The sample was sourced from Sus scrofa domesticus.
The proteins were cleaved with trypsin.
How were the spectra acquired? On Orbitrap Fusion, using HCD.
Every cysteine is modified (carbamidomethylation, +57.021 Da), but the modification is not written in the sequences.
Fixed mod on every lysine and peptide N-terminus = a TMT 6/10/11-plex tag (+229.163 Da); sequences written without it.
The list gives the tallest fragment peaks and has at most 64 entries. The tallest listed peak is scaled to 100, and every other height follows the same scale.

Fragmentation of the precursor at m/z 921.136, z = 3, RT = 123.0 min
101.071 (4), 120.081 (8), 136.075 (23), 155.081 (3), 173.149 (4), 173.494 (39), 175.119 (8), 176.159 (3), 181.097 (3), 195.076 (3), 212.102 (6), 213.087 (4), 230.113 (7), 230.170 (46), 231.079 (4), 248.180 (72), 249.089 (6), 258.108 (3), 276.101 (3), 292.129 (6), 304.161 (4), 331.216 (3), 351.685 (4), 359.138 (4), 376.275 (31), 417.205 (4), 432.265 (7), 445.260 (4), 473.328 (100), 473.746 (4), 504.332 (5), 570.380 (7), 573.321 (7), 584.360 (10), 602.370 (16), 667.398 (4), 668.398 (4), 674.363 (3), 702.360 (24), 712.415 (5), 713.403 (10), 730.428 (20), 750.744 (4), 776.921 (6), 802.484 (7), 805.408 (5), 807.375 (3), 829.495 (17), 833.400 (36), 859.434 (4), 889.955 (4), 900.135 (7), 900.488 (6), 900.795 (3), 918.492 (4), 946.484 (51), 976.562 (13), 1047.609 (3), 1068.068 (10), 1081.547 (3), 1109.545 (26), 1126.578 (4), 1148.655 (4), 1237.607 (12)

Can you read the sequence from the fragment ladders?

The precursor at m/z 921.136, charge 3+, has a neutral mass of 2760.386 Da.

y series, reading in from the C-terminus, initial value water plus a proton (19.018):
y1 376.275: +357.257 = K(+229.16)
y2 473.328: +97.053 = P
y3 602.370: +129.042 = E
y4 730.428: +128.058 = Q
y5 829.495: +99.067 = V
y6 976.562: +147.067 = F
y7 1047.609: +71.047 = A
y8 1148.655: +101.046 = T
The whole peptide (MH+) lies 1612.74 above the last y ion, matching unidentified residues

The b series is read from the N-terminus and starts from a proton (1.007):
b2 445.260: +444.253 = a gap that could be N + T, or Q + S, after taking off the terminal +229.16
b3 573.321: +128.061 = Q
b4 702.360: +129.039 = E
b5 833.400: +131.040 = M
b6 946.484: +113.084 = L/I
b7 1109.545: +163.061 = Y
b8 1237.607: +128.062 = Q

Given the precursor mass, the b ion at 1237.607 and the y ion at 1148.655 break bonds that are 376.14 apart: unidentified residues

That gives [gap 444.253]QEMLYQ[gap 376.14]TAFVQEPK; these steps do not settle the rest. Leu and Ile weigh the same, so both are written L.

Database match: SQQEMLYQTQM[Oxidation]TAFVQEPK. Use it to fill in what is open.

444.253 Da is [TMT6plex]-SQ, whose residues add up to 444.254.
376.14 Da is TQM[Oxidation], whose residues add up to 376.142.
Calculated mass 2760.387 Da; observed 2760.386 Da.

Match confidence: 99%
Explained peaks: imm Q 101.071, imm F 120.081, imm Y 136.075, int. QT-H2O 212.102, int. QT 230.113, tag ion 230.170, int. M[Oxidation]T-H2O 231.079, int. M[Oxidation]T 249.089, int. QE 258.108, int. QM[Oxidation] 276.101, int. YQ 292.129, y1 376.275, b2 445.260, y2 473.328, b3 573.321, y3-H2O 584.360, y3 602.370, a4 674.363, b4 702.360, y4-H2O 712.415, y4-NH3 713.403, y4 730.428, a5 805.408, y5 829.495, b5 833.400, a6 918.492, b6 946.484, y6 976.562, y7 1047.609, a7 1081.547, b7 1109.545, y8 1148.655, b8 1237.607